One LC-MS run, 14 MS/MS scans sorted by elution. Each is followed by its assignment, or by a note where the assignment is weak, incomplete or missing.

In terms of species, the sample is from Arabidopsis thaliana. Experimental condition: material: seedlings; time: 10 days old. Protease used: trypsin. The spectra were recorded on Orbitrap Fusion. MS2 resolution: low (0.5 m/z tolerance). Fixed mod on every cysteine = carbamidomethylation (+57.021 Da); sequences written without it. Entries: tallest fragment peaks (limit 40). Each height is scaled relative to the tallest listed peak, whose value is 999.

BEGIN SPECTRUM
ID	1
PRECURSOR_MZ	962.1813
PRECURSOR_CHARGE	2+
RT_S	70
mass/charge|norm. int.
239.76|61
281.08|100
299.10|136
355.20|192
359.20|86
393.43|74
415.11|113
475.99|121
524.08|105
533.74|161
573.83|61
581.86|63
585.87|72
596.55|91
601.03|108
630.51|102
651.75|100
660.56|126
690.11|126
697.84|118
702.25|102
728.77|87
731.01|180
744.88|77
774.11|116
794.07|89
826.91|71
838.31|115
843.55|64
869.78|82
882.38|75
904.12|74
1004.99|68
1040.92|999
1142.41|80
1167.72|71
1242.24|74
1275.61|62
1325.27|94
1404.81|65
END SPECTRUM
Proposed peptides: unassigned

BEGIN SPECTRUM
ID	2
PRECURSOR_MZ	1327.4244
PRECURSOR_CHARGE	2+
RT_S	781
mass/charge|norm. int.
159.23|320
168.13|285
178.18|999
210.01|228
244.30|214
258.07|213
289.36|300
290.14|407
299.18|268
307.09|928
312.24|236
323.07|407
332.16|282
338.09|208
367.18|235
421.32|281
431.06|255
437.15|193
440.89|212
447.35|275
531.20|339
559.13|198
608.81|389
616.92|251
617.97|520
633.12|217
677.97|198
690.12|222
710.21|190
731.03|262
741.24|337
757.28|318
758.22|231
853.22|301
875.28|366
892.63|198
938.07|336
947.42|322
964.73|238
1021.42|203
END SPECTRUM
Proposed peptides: none found

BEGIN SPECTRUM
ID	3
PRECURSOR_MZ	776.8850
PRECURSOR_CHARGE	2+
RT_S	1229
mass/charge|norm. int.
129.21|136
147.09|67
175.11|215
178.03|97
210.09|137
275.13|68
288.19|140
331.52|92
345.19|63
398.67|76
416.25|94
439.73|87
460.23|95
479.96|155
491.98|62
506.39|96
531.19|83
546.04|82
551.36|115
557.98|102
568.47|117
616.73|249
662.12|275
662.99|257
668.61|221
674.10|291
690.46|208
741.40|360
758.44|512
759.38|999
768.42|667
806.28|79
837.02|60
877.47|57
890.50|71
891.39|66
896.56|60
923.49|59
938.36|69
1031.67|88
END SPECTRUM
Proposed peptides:
- TQDVNFADRPPHR (55%)
- anything else (45%)
Labelled peaks: 175.11 [y1]; 345.19 [b3]; 506.39 [y4]; 557.98 [b5]; 662.12 [y5 or y11 2+]

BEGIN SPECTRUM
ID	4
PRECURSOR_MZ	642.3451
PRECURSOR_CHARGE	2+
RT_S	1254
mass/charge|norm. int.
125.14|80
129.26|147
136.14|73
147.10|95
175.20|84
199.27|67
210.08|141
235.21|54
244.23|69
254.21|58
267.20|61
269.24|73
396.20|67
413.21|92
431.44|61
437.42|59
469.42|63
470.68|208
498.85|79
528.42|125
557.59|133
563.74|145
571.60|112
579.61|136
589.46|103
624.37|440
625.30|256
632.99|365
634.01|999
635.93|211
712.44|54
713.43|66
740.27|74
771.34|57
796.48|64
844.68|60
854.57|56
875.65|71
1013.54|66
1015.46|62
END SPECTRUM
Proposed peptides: not identified

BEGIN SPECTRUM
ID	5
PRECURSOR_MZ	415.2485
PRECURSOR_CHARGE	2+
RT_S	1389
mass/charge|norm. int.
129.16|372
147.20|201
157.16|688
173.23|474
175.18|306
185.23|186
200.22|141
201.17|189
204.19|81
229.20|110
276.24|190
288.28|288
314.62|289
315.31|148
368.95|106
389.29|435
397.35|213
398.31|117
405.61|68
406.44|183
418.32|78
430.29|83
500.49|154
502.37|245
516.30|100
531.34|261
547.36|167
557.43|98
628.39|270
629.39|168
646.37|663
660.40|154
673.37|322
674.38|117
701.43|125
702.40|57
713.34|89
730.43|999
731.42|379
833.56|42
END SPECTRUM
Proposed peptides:
- VGGNIITR (95%)
Labelled peaks: 129.16 [a2]; 157.16 [b2]; 175.18 [y1]; 276.24 [y2]; 389.29 [y3]; 406.44 [prec-H2O 2+]; 502.37 [y4]; 673.37 [y6]; 674.38 [y6 M+1]; 730.43 [y7]; 731.42 [y7 M+1]

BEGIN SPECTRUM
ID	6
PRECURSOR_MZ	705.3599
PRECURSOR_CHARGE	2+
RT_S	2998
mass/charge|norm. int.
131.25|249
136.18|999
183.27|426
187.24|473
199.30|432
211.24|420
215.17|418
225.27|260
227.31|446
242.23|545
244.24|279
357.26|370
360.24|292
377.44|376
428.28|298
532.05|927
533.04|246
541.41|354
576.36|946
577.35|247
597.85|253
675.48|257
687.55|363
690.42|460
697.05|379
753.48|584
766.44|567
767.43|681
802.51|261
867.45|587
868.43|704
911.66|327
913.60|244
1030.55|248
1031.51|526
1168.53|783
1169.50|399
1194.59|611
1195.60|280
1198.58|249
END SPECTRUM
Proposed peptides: no reliable match

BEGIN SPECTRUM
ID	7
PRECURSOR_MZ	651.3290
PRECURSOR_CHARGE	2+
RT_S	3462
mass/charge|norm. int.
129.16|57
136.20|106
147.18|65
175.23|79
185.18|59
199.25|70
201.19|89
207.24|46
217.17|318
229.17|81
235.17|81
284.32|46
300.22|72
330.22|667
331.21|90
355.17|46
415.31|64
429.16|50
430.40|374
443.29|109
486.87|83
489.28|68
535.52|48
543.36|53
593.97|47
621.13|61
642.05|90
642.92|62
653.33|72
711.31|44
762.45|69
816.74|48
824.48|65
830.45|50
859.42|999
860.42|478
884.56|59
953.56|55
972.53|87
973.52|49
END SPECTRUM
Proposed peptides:
- SELLPCLGAADR (90%)
Labelled peaks: 175.23 [y1]; 199.25 [b2-H2O]; 217.17 [b2]; 330.22 [b3]; 430.40 [y8 2+]; 443.29 [b4]; 486.87 [y9 2+]; 489.28 [y5]; 543.36 [y10 2+]; 642.05 [prec-H2O 2+]; 762.45 [y7]; 859.42 [y8]; 860.42 [y8 M+1]; 972.53 [y9]; 973.52 [y9 M+1]

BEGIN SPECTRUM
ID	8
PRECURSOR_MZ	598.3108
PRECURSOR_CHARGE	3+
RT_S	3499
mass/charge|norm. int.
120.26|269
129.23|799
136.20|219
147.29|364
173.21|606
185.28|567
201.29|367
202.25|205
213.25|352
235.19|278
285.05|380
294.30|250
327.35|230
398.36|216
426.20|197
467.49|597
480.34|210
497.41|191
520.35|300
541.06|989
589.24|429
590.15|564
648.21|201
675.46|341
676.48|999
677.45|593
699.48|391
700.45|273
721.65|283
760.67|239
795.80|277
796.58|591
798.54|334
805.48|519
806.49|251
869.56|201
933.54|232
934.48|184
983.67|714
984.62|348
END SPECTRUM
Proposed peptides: not identified

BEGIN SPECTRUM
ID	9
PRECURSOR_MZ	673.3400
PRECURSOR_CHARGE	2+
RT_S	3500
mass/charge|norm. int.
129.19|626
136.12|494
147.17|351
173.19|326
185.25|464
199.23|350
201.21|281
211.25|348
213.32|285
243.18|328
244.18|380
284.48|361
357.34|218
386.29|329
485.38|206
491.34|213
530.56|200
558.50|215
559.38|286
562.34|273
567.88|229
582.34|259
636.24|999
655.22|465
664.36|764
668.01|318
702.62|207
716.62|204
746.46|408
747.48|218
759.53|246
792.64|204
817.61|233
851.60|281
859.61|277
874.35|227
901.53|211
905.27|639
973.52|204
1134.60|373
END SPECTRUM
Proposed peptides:
- ENENLALAWASK (90%)
Labelled peaks: 129.19 [y1-H2O]; 147.17 [y1]; 244.18 [b2]; 491.34 [y4]; 562.34 [y5]; 582.34 [b5-H2O]; 664.36 [prec-H2O 2+]; 746.46 [y7]; 747.48 [y7 M+1]; 859.61 [y8]; 973.52 [y9]

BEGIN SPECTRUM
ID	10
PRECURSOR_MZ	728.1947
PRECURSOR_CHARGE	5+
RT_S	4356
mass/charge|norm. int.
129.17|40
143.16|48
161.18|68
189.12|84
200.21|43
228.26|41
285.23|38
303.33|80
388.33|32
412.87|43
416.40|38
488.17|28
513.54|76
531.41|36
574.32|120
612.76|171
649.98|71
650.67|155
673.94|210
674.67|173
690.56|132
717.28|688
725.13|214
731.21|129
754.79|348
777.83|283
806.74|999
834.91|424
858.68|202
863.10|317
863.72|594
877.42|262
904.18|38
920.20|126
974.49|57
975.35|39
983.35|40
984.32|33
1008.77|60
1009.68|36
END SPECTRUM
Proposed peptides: not identified

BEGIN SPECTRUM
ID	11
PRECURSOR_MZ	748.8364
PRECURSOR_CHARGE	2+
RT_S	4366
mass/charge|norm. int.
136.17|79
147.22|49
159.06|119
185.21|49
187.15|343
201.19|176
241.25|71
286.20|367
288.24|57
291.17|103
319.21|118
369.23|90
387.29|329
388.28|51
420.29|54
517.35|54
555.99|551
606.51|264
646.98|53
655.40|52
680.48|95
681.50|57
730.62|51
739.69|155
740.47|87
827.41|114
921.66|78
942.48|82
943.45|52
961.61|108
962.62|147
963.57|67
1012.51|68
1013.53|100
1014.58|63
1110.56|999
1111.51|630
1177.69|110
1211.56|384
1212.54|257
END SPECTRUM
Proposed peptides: no confident match

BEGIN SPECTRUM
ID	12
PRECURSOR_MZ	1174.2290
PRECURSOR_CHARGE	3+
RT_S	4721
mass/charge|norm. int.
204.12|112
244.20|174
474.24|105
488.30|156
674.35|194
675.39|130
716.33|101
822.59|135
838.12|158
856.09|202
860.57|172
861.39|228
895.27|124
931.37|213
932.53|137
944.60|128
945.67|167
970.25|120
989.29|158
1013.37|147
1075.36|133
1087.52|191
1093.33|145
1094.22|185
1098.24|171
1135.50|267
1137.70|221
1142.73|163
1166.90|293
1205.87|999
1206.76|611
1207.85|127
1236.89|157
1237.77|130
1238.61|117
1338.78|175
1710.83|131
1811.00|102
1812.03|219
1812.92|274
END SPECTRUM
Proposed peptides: no reliable match

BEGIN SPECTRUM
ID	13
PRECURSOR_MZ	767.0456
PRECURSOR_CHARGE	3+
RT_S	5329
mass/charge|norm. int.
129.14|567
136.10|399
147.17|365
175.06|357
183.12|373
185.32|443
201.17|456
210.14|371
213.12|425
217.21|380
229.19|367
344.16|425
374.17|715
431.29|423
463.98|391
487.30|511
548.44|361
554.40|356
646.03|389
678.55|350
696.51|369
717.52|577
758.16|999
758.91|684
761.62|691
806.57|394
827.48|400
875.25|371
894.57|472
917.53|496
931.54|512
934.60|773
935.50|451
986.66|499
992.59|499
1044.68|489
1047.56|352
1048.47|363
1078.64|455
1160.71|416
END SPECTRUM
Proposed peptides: none found

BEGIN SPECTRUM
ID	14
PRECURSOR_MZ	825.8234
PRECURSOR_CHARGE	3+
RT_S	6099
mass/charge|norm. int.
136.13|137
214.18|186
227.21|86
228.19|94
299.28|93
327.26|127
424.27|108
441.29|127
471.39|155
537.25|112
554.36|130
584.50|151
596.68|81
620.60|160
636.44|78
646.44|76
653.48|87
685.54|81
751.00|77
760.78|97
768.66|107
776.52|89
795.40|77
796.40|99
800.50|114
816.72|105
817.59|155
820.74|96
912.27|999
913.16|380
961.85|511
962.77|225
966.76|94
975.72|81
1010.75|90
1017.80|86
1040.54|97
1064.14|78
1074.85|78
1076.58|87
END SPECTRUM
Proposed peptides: no confident match